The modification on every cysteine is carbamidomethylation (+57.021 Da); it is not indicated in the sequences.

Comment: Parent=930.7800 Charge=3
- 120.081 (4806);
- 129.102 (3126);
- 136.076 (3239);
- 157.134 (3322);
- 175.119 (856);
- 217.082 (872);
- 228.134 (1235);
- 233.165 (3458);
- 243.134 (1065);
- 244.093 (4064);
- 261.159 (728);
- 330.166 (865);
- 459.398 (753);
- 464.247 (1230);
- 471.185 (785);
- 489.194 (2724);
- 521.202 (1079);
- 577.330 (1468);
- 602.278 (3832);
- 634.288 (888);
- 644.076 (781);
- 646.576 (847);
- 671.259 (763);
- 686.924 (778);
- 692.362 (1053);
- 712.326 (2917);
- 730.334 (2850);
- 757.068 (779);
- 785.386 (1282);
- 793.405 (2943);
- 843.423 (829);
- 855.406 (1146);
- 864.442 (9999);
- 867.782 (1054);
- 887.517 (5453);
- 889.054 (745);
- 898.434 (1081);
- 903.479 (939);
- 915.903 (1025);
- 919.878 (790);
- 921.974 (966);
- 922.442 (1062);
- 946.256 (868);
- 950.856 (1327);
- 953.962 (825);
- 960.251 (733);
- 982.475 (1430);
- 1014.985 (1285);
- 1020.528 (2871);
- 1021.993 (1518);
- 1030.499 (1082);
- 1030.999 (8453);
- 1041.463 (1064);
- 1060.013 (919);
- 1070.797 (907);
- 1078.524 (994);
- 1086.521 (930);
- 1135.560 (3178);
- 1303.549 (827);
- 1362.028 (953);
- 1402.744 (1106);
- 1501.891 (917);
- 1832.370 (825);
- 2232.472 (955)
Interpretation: SGTQDIQPGPLFNN[+0.9840]NADGVATDITSTR
Assignment confidence: doubtful, 35%
Lower-ranked matches: SGTQDIQPGPLFN[+0.9840]NNADGVATDITSTR - doubtful, 35%; SGTQDIQPGPLFNNN[+0.9840]ADGVATDITSTR - doubtful, 30%
The fragments leave the site open.
Protein: Zinc finger CCCH-type antiviral protein 1 (ZC3HAV1, Q7Z2W4)
Location: 417-443
Species: Homo sapiens
Observed mass: 2789.318 Da
Peak labels for the first candidate:
ion	m/z
imm(F)	120.081
y1	175.119
int(TD)	217.082
int(GVA)	228.134
int(LF-CO)	233.165
int(QD)	244.093
int(LF)	261.159
int(TDI)	330.166
y4	464.247
b5-H2O	471.185
b5	489.194
y5	577.330
b6	602.278
y6	692.362
b7-H2O	712.326
b7	730.334
y7	793.405
y8	864.442
y18++	953.962
y19++	982.475
y10	1020.528
y20-H2O++	1021.993
y20++	1030.999
y21-NH3++	1086.521
y11	1135.560

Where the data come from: The sample originates from Homo sapiens. Sample details: strain: K562; material: cytoplasmic fraction; extract: total protein; method: nanoLC-MS/MS Q Exactive Plus, data-dependent. Digestion: trypsin. Fragmentation used: HCD.